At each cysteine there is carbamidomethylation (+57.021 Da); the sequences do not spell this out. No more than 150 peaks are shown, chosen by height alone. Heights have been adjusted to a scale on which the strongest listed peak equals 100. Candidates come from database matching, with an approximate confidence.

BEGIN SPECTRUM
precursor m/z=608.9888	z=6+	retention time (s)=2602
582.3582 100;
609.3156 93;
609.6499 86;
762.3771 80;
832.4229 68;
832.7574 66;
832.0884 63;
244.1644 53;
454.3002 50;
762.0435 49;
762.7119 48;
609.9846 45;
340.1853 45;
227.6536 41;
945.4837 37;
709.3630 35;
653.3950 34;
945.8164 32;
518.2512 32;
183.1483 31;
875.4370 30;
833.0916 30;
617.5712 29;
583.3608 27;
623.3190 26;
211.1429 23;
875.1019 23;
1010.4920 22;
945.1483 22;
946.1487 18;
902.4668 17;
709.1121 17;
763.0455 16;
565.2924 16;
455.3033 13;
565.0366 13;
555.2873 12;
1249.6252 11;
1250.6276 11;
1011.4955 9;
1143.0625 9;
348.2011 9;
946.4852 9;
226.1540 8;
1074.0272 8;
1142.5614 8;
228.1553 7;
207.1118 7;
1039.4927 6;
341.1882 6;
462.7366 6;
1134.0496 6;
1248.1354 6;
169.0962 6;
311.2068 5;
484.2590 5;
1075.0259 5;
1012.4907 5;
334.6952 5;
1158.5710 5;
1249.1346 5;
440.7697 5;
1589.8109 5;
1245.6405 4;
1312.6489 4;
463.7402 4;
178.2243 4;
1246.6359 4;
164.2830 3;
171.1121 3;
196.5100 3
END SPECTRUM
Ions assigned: [(244.1644, "y2"), (454.3002, "y4"), (227.6536, "y4++"), (582.3582, "y6"), (653.3950, "y7"), (211.1429, "b2"), (348.2011, "b3"), (1245.6405, "b11"), (623.3190, "b11++"), (1074.0272, "b20++"), (1142.5614, "b21++"), (762.0435, "b21+++"), (832.0884, "b23+++"), (945.1483, "b26+++"), (226.1540, "y2-H2O"), (1134.0496, "b21-NH3++"), (183.1483, "a2"), (169.0962, "internal-AP"), (171.1121, "internal-LG"), (340.1853, "internal-PLE"), (228.1553, "y4++ 13C"), (341.1882, "internal-PLE 13C"), (455.3033, "y4 13C"), (583.3608, "y6 13C"), (762.3771, "b21+++ 13C"), (762.7119, "b21+++ 13C2"), (763.0455, "b21+++ 13C3"), (832.4229, "b23+++ 13C"), (832.7574, "b23+++ 13C2"), (833.0916, "b23+++ 13C3"), (945.4837, "b26+++ 13C"), (945.8164, "b26+++ 13C2"), (946.1487, "b26+++ 13C3"), (1143.0625, "b21++ 13C"), (1246.6359, "b11 13C")]
Rank 1: LPHGAYVELHQPLGPVDEHGHPIPLEYAGAPLPK
Probability: 90%
Elemental formula: C170H254N44O46; Theoretical neutral mass: 3647.8889 Da; Error: +0.1 ppm; Explained intensity: 64%; Protein match: Cytochrome bc1 complex cytochrome b subunit (MSMEG_4263, A0R052); Taxon: Mycolicibacterium smegmatis; Precursor neutral mass: 3647.889 Da; Residues the ladder does not order: L1-P2, G4-Q11, P12-G20, P22-I23, P24-E26, G29-A30, P31-L32, P33-K34

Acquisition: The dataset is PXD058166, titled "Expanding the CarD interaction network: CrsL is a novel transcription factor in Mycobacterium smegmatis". organism=Mycolicibacterium smegmatis. Anti-FLAG M2 resin immunoprecipitation from lysates, elution with 3x FLAG peptide, tryptic digestion; nanoLC on Acclaim PepMap100 50 cm column coupled to Orbitrap Fusion Lumos, label-free. Sample details: material: cells; genotype: CarD-FLAG; treatment: anhydrotetracycline induction; dose: 1 ng/mL anhydrotetracycline; time: stationary phase (24 h); medium: Middlebrook 7H9 with 0.2% glycerol and 0.05% Tween 80; extract: anti-FLAG immunoprecipitation eluate. Proteolytic enzyme: trypsin. The fragmentation method was HCD, and the measurements were made on Orbitrap Fusion Lumos.